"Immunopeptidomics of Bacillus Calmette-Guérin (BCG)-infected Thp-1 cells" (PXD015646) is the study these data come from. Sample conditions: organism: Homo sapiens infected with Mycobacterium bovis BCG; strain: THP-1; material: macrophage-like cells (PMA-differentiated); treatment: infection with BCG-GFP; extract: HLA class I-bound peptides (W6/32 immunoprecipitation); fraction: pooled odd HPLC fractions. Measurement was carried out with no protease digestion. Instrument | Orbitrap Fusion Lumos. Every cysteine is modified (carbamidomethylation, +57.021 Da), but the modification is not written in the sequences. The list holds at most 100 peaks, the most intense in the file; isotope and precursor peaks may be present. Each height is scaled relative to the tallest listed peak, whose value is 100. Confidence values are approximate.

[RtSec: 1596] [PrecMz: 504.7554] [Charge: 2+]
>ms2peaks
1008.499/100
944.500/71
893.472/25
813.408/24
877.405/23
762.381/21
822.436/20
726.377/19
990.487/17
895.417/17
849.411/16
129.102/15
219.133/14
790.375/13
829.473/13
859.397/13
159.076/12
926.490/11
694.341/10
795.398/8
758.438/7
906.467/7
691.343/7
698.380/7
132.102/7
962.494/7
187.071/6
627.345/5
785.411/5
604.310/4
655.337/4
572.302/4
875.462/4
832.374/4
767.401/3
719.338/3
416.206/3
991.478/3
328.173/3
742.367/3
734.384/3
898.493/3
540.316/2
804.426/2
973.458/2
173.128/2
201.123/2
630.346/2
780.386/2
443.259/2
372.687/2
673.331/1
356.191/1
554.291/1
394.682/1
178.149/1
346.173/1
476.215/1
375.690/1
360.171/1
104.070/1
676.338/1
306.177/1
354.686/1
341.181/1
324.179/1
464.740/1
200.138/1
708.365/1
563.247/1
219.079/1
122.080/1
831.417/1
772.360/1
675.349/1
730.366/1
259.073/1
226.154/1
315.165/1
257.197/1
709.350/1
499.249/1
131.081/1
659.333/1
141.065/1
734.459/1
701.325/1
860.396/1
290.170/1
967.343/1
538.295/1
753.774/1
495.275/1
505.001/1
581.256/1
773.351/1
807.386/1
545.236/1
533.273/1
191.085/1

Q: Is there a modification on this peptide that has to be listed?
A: Yes, the peptide bears oxidation on M6.

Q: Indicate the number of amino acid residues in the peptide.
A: Number of residues: 9.

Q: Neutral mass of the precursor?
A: With 1.00728 as the proton mass, (m/z − 1.00728) × 2 = 1007.496 Da.

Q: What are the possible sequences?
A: DAKKEM[Oxidation]ASL
Est. probability: 0.99
Alternative assignments: none found

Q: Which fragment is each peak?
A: 132.10 is y(1), 219.13 is y(2), 290.17 is y(3), 694.34 is y(6), 822.44 is y(7), 893.47 is y(8), 187.07 is b(2), 315.17 is b(3), 443.26 is b(4), 572.30 is b(5), 719.34 is b(6), 360.17 is b(6) 2+, 790.38 is b(7), 877.41 is b(8), 201.12 is y(2)-H2O, 630.35 is y(6)-CH4SO, 676.34 is y(6)-H2O, 758.44 is y(7)-CH4SO, 804.43 is y(7)-H2O, 829.47 is y(8)-CH4SO, 875.46 is y(8)-H2O, 554.29 is b(5)-H2O, 655.34 is b(6)-CH4SO, 701.33 is b(6)-H2O, 726.38 is b(7)-CH4SO, 772.36 is b(7)-H2O, 773.35 is b(7)-NH3, 813.41 is b(8)-CH4SO, 859.40 is b(8)-H2O, 159.08 is a(2), 691.34 is a(6), 762.38 is a(7), 849.41 is a(8), 1008.50 is p, 476.22 is KEM[Oxidation]A internal, 533.27 is KKEM[Oxidation] internal, 860.40 is b(8)-H2O isotope

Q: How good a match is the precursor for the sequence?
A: Theoretical m/z = 504.7551, thus error = +0.5 ppm.